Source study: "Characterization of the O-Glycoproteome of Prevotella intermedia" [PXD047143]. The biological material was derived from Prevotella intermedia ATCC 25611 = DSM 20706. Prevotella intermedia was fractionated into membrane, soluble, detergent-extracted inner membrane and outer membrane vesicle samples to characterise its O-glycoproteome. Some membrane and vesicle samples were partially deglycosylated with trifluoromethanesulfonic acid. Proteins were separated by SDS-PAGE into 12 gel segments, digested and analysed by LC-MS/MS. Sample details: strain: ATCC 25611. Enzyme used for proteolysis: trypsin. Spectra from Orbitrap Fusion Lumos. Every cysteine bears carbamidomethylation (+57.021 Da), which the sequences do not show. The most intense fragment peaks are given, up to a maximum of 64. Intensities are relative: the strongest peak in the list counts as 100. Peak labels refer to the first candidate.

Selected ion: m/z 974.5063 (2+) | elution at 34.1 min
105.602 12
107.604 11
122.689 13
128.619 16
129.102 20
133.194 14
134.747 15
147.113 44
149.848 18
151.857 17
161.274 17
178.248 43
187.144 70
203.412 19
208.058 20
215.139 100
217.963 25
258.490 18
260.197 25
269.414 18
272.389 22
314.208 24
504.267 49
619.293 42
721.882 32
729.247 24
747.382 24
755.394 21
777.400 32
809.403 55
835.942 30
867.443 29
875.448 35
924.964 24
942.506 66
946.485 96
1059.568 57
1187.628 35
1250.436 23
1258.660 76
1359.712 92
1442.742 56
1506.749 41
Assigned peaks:
y1 +K	147.113
y2 +L	260.197
y4 +N(deam)E	504.267
y5 +D	619.293
y6 +K	747.382
y7 +Q	875.448
y8 +A	946.485
y9 +L	1059.568
y10 +Q	1187.628
y11 +A	1258.660
y12 +T	1359.712
y13 +M(ox)	1506.749
y15++ +VQ	867.443
b2 +TL	215.139
b3 +V	314.208
y1-H2O	129.102
y13-CH4SO	1442.742
a2	187.144
precursor-CH4SO++	942.506
Best hit: TLVQM(ox)TAQLAQKDN(deam)ELK
Estimated confidence: 95%
Other possibilities: -
Monoisotopic mass: 1946.9983 Da | Precursor error: -0.1 ppm | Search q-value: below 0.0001 | Order not shown by the fragments: T1-L2, N14-E15